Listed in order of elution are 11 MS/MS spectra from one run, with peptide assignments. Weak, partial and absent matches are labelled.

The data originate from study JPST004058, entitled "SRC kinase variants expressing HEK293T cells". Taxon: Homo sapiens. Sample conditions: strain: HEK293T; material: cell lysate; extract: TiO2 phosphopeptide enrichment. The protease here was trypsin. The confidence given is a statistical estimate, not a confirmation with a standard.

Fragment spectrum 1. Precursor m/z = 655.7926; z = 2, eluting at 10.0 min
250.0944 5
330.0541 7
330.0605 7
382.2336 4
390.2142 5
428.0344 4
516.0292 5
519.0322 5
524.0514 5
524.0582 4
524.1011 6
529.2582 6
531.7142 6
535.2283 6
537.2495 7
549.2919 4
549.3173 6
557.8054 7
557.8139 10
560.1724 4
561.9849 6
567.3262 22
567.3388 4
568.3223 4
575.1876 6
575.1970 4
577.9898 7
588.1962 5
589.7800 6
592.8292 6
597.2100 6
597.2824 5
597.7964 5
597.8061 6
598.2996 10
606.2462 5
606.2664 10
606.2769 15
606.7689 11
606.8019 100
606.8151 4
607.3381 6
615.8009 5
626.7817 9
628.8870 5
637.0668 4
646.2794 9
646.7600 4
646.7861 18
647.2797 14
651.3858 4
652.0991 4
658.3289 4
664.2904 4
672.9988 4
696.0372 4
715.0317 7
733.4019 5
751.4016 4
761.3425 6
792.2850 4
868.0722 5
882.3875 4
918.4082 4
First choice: RRS(+79.97)PS(+79.97)PPPTR - 55%; or something unlisted - 45%
Ions assigned: 382.2336 (b3-H3PO4) | 549.3173 (y5-H2O) | 567.3262 (y5) | 606.8019 (p-H3PO4²⁺) | 646.2794 (b5-H3PO4) | 646.7861 (p-H2O²⁺) | 647.2797 (p-NH3²⁺) | 733.4019 (y7-H3PO4)

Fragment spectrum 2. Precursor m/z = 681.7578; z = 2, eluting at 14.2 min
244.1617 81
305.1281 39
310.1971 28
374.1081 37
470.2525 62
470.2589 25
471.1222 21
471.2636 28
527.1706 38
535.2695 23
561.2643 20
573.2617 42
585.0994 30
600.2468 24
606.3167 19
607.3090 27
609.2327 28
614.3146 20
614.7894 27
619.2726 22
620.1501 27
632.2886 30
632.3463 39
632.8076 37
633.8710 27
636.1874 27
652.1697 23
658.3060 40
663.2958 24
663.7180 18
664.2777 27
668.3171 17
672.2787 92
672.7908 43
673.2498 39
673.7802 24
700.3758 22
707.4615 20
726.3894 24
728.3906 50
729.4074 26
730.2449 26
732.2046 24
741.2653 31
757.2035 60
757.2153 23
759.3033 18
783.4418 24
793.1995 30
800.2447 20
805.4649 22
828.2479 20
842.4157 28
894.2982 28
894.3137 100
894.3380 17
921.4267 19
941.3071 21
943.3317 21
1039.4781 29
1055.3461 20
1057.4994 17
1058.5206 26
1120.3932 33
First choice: SC(+57.02)EY(+79.97)HALC(+57.02)SR - 90%
Ions assigned: 535.2695 (y4) | 606.3167 (y5) | 620.1501 (b4) | 673.2498 (p-NH3²⁺) | 757.2035 (b5) | 800.2447 (a6) | 828.2479 (b6) | 941.3071 (b7)

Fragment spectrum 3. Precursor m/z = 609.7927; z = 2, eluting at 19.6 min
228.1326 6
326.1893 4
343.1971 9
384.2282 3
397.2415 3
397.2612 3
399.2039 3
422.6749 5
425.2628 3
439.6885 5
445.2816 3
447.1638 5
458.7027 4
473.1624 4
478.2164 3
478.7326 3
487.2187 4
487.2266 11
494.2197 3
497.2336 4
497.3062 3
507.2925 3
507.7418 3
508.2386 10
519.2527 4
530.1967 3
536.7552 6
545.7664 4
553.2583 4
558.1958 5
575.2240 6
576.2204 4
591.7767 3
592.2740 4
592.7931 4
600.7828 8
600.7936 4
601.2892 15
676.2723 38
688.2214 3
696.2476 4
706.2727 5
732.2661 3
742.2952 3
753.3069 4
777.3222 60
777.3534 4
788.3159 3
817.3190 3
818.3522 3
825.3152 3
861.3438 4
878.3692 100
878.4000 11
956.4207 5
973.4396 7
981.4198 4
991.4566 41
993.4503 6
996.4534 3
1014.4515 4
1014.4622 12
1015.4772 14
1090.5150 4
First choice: GAVLTTTQY(+79.97)GK - 99%
Ions assigned: 228.1326 (b3) | 439.6885 (y7²⁺) | 447.1638 (y3) | 487.2266 (y8-H2O²⁺) | 536.7552 (y9-H2O²⁺) | 545.7664 (y9²⁺) | 558.1958 (y4-NH3) | 575.2240 (y4) | 600.7828 (p-H2O²⁺) | 601.2892 (p-NH3²⁺) | 676.2723 (y5) | 777.3222 (y6) | 861.3438 (y7-NH3) | 878.3692 (y7) | 973.4396 (y8-H2O) | 991.4566 (y8) | 1090.5150 (y9)

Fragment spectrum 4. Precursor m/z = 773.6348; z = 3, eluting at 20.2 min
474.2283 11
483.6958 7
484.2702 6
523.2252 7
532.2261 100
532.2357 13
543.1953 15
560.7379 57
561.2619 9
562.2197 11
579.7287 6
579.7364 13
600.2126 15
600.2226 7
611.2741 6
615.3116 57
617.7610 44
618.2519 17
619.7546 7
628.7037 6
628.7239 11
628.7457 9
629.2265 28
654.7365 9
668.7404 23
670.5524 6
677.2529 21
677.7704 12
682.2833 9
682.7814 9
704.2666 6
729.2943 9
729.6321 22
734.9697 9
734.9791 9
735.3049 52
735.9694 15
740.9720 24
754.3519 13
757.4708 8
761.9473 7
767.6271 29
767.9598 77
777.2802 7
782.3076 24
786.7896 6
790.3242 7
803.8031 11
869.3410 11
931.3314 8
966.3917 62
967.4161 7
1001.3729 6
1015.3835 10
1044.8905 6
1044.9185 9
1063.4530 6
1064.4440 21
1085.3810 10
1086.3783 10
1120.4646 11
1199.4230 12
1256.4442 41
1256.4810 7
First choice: TEARSS(+79.97)DEENGPPSS(+79.97)PDLDR - 45%; or T(+79.97)EARSSDEENGPPSS(+79.97)PDLDR - 25%; or TEARS(+79.97)SDEENGPPSS(+79.97)PDLDR - 25%
The peaks do not settle the modification site.
Ions assigned (first sequence): 483.6958 (y8²⁺) | 523.2252 (y9-H2O²⁺) | 532.2261 (y9²⁺) | 543.1953 (b9²⁺) | 560.7379 (y10²⁺) | 579.7364 (b11-H3PO4²⁺) | 600.2126 (b10²⁺) | 615.3116 (y5) | 617.7610 (y11²⁺) | 628.7239 (b11²⁺) | 668.7404 (b12-NH3²⁺) | 677.2529 (b12²⁺) | 682.2833 (y12²⁺) | 682.7814 (y12²⁺ M+1) | 740.9720 (p-H3PO4³⁺) | 767.6271 (p-H2O³⁺) | 767.9598 (p-NH3³⁺) | 782.3076 (y6) | 803.8031 (b15-H3PO4²⁺) | 869.3410 (y7) | 931.3314 (y16²⁺) | 966.3917 (y8) | 1015.3835 (b18²⁺) | 1044.8905 (y18²⁺) | 1063.4530 (y9) | 1085.3810 (b9) | 1086.3783 (b9 M+1) | 1120.4646 (y10) | 1199.4230 (b10) | 1256.4442 (b11)

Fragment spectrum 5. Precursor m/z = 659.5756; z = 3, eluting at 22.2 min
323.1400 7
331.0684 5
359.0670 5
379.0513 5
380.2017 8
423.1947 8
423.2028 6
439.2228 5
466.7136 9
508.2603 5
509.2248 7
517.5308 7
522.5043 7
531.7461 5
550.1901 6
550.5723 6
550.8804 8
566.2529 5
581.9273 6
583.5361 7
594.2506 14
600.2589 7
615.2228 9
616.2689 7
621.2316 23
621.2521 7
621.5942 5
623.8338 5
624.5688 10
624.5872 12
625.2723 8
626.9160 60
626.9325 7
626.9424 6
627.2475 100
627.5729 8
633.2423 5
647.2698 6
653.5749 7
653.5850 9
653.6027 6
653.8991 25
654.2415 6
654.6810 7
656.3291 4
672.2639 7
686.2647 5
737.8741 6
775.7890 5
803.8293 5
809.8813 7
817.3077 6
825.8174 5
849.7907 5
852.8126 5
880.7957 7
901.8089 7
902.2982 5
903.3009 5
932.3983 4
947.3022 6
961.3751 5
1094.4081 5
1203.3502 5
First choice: DLTHS(+79.97)DS(+79.97)ESSLHMSDR - 35%; or DLT(+79.97)HS(+79.97)DSESSLHMSDR - 25%; or DLT(+79.97)HSDS(+79.97)ESSLHMSDR - 10%; or DLTHS(+79.97)DSES(+79.97)SLHMSDR - 5%; or something unlisted - 25%
The peaks do not settle the modification site.
Ions assigned (first sequence): 323.1400 (y5²⁺) | 423.2028 (y7²⁺) | 466.7136 (y8²⁺) | 583.5361 (y14³⁺) | 621.2316 (y15³⁺) | 626.9160 (p-H3PO4³⁺) | 627.2475 (p-H3PO4³⁺ M+1) | 653.5749 (p-H2O³⁺) | 653.8991 (p-NH3³⁺) | 686.2647 (b12-H3PO4²⁺) | 825.8174 (y14-H3PO4²⁺) | 852.8126 (b15-H3PO4²⁺) | 901.8089 (b15²⁺) | 947.3022 (b8-H3PO4)

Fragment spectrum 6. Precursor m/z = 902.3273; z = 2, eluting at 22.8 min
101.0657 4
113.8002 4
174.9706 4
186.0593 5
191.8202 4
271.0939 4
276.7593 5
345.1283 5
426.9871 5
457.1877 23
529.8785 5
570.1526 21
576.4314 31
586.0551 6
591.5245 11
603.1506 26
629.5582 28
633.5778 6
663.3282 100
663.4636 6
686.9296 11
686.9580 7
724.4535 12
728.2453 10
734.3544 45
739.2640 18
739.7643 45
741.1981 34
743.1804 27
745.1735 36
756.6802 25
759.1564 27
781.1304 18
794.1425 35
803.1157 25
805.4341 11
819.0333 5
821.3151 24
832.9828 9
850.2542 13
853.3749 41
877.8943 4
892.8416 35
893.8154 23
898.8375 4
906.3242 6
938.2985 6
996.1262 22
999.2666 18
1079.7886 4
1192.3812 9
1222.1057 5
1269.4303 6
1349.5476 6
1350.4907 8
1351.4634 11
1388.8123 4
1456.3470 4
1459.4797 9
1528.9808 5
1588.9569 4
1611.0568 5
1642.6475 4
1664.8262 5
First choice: YYEGY(+79.97)Y(+79.97)AAGPGYGGR - 65%; or YY(+79.97)EGY(+79.97)YAAGPGYGGR - 20%; or YY(+79.97)EGYY(+79.97)AAGPGYGGR - 5%
The peaks do not settle the modification site.
Ions assigned (first sequence): 663.3282 (y7) | 734.3544 (y8) | 739.2640 (y13²⁺) | 893.8154 (p-NH3²⁺) | 999.2666 (b6) | 1459.4797 (y13-H2O)

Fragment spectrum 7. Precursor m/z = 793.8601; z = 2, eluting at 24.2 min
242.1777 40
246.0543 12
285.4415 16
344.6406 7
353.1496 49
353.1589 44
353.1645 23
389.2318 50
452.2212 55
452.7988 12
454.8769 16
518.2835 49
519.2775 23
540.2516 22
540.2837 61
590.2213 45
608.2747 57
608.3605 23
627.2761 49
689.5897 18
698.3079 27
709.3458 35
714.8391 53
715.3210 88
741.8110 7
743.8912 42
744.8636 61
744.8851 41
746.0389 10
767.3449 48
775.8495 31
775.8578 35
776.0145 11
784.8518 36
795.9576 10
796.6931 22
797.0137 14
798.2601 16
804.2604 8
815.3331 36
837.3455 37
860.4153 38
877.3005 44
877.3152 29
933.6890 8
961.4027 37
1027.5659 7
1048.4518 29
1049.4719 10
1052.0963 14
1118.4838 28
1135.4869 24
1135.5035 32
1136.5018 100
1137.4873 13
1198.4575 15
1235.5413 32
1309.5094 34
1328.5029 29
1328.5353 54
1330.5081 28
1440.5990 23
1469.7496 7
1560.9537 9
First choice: GTGHVSSTY(+79.97)VEELK - 90%
Ions assigned: 353.1589 (b4) | 389.2318 (y3) | 452.2212 (b5) | 518.2835 (y4) | 608.2747 (b7-H2O) | 744.8636 (p-H3PO4²⁺) | 784.8518 (p-H2O²⁺) | 1048.4518 (y8) | 1118.4838 (y9-NH3) | 1135.4869 (y9) | 1198.4575 (b11) | 1309.5094 (b12-H2O) | 1440.5990 (b13)

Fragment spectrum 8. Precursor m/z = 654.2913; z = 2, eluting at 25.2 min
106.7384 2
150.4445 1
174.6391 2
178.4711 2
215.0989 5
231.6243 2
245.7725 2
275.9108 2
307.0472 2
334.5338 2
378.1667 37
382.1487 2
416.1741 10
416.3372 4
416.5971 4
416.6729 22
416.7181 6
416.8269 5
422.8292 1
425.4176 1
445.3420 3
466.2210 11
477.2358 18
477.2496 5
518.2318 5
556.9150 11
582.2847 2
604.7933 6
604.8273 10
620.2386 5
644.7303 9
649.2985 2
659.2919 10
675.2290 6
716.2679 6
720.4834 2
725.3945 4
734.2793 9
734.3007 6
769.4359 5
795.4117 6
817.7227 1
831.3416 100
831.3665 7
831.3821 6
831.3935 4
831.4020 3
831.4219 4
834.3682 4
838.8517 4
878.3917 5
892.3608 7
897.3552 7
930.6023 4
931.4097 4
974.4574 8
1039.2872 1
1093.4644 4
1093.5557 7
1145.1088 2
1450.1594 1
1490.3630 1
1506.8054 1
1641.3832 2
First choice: DVYVPNTTY(+79.97)R - 98%
Ions assigned: 215.0989 (b2) | 378.1667 (b3) | 416.1741 (y6²⁺) | 477.2358 (b4) | 620.2386 (y4) | 716.2679 (y5-H2O) | 734.2793 (y5) | 831.3416 (y6) | 1093.4644 (y8)

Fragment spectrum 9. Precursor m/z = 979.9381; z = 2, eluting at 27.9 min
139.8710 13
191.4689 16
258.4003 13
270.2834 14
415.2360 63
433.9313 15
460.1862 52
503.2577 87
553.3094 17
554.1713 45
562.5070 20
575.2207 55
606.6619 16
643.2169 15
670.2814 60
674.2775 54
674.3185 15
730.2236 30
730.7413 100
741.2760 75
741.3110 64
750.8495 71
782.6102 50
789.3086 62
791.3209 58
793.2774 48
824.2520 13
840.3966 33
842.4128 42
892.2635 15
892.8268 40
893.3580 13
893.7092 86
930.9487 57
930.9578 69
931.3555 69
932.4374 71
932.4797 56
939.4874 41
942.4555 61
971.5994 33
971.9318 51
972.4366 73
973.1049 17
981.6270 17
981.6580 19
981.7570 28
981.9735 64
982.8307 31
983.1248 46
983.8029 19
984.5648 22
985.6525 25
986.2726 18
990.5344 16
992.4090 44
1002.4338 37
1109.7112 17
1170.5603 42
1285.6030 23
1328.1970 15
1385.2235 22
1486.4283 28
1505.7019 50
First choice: DC(+57.02)LADVDTKPAY(+79.97)QNLR - 90%
Ions assigned: 460.1862 (b4) | 575.2207 (b5) | 674.2775 (b6) | 789.3086 (b7) | 842.4128 (y14²⁺) | 930.9487 (p-H3PO4²⁺) | 1170.5603 (y9) | 1285.6030 (y10)

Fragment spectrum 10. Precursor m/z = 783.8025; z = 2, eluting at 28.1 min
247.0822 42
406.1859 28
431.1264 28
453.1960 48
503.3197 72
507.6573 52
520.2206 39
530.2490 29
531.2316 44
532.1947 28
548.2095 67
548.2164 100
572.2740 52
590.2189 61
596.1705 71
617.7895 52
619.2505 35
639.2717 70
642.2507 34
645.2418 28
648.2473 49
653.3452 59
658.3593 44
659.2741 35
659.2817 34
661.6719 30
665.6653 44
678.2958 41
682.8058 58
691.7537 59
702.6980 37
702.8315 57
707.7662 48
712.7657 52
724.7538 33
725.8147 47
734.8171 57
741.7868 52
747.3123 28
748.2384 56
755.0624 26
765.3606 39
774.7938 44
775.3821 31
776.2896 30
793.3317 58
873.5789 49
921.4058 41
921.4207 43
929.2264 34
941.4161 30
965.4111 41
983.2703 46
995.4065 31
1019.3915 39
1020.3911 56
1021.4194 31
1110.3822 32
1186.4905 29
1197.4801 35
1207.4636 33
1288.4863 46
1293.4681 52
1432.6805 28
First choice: SSVNC(+57.02)PFSS(+79.97)QDMK - 45%; or SSVNC(+57.02)PFS(+79.97)SQDMK - 45%
The peaks do not settle the modification site.
Ions assigned (first sequence): 520.2206 (a5) | 548.2164 (b5) | 590.2189 (y9²⁺) | 734.8171 (p-H3PO4²⁺) | 774.7938 (p-H2O²⁺) | 921.4207 (y8-H3PO4) | 1019.3915 (y8) | 1293.4681 (y10)

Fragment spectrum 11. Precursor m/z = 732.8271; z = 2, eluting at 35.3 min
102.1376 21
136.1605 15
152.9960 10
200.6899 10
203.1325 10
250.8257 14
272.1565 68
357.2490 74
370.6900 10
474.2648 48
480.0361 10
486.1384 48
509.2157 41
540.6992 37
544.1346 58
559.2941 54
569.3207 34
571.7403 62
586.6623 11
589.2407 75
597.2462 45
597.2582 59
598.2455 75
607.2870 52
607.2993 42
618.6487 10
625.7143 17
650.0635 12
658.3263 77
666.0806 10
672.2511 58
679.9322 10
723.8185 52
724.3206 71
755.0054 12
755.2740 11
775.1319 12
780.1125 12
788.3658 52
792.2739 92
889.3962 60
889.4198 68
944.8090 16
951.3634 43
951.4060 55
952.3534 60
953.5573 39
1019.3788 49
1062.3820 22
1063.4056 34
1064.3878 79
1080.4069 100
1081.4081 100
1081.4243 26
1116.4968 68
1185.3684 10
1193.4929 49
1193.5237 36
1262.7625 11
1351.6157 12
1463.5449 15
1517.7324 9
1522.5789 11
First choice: SAIIETY(+79.97)VMDSR - 90%
Ions assigned: 272.1565 (b3) | 540.6992 (y8²⁺) | 597.2462 (y9²⁺) | 607.2870 (y5) | 723.8185 (p-H2O²⁺) | 724.3206 (p-NH3²⁺) | 951.3634 (y7) | 1062.3820 (y8-H2O) | 1080.4069 (y8) | 1081.4081 (y8 M+1) | 1193.4929 (y9)